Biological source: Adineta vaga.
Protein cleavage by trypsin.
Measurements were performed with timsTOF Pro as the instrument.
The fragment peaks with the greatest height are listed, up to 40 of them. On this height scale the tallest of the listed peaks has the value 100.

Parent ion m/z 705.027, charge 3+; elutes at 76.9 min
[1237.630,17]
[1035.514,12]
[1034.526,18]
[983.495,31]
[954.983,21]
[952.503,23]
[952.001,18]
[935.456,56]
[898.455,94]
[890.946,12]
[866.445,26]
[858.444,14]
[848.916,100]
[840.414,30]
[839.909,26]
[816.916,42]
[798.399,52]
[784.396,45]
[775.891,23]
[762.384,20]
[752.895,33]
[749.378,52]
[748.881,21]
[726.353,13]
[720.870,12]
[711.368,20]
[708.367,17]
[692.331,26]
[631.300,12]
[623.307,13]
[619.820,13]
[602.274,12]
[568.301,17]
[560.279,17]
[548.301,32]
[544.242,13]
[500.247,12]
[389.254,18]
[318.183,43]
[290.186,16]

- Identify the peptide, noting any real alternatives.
  1. FGIVEALM[+15.9949]TTVHSYTATQK 99%

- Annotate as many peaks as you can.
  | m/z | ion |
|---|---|
| 290.186 | a3 |
| 318.183 | b3 |
| 548.301 | y5 |
| 568.301 | y10^2 |
| 692.331 | y12^2 |
| 711.368 | y6 |
| 748.881 | y13^2 |
| 775.891 | y14-17^2 |
| 784.396 | y14^2 |
| 798.399 | y7 |
| 816.916 | y15-64^2 |
| 839.909 | y15-18^2 |
| 840.414 | y15-17^2 |
| 848.916 | y15^2 |
| 866.445 | y16-64^2 |
| 898.455 | y16^2 |
| 935.456 | y8 |
| 954.983 | y17^2 |
| 983.495 | y18^2 |
| 1034.526 | y9 |

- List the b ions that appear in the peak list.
  b3.